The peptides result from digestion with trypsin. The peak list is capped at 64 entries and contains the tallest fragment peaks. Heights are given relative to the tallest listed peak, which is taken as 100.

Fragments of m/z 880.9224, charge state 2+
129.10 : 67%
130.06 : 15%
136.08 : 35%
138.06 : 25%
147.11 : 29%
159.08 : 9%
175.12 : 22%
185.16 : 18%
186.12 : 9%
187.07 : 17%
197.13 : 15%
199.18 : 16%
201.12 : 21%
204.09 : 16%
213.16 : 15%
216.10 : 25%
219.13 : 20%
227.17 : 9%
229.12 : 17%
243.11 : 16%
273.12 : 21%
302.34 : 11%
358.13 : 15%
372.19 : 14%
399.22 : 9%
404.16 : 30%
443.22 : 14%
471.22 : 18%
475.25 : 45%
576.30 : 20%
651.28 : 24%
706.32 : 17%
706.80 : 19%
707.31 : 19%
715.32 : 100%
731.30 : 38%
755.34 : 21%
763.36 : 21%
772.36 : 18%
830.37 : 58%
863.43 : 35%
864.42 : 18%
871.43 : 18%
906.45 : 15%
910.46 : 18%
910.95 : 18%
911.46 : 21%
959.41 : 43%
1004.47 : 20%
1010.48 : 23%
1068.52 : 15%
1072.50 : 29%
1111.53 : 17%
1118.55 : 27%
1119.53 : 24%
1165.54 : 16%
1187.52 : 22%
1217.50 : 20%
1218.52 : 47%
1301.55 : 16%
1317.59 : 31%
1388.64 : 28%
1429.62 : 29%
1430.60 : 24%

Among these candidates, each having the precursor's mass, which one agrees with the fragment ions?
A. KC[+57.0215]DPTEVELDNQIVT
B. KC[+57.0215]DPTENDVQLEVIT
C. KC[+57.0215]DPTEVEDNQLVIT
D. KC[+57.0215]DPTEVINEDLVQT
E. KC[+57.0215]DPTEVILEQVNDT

A, peptide KC[+57.0215]DPTEVELDNQIVT. Per candidate, the matched b and y ions number 11 for A, 5 for B, 6 for C, 5 for D and 3 for E.

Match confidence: confident, 99%
Fragment matches: y2-H2O at 201.12 | y2 at 219.13 | internal DNQ at 358.13 | b3 at 404.16 | internal LDNQ at 471.22 | b11++ at 651.28 | b12-H2O++ at 706.32 | b12-NH3++ at 706.80 | b12++ at 715.32 | b6 at 731.30 | b7 at 830.37 | b8 at 959.41 | b9 at 1072.50 | b10 at 1187.52 | b11 at 1301.55 | b12 at 1429.62